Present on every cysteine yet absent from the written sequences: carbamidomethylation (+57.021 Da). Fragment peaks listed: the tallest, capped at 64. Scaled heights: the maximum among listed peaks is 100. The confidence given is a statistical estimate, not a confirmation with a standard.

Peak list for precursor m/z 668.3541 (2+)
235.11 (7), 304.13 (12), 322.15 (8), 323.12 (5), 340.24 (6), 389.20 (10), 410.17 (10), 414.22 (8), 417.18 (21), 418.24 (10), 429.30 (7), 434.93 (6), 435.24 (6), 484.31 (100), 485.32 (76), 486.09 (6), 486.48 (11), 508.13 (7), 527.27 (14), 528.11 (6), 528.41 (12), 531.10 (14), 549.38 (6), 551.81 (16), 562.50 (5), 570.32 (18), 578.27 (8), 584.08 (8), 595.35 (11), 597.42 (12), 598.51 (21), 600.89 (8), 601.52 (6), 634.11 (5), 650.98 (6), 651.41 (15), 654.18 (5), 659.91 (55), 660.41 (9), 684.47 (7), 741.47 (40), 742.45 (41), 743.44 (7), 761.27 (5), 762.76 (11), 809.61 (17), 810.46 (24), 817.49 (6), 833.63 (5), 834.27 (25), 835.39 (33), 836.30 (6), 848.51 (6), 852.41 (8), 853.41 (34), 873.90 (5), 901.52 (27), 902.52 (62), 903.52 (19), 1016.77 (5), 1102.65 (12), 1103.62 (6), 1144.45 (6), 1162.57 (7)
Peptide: AYSICGSLPLVR
How sure: 99%
Mods: only the fixed ones | Chemical formula: C59H98N16O17S | Share of listed intensity explained: 27% | Cleavages seen: 7 of 11 | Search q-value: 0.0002 | Protein's organism: Prymnesium parvum | Observed mass: 1334.694 Da
Peak labels:
235.11: b2
304.13: b3-H2O
322.15: b3
417.18: b4-H2O
435.24: b4
484.31: y4
578.27: b5-NH3
595.35: b5
597.42: y5
684.47: y6
741.47: y7
852.41: b8
901.52: y8

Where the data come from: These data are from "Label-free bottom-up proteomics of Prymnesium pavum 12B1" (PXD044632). Organism of origin: Prymnesium parvum. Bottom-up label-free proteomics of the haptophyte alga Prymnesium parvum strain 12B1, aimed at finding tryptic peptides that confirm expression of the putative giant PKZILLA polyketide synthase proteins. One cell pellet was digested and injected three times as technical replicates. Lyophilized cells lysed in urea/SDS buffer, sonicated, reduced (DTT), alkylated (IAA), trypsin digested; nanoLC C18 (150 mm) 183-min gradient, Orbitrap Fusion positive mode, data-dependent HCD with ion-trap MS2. The sample: strain: 12B1; material: lyophilized cell pellet; extract: tryptic peptides (urea/SDS lysate). Proteolysis was carried out with trypsin. Mass spectrometer Orbitrap Fusion, fragmentation CID. Fragments were measured at unit resolution, so match them within 0.5 m/z.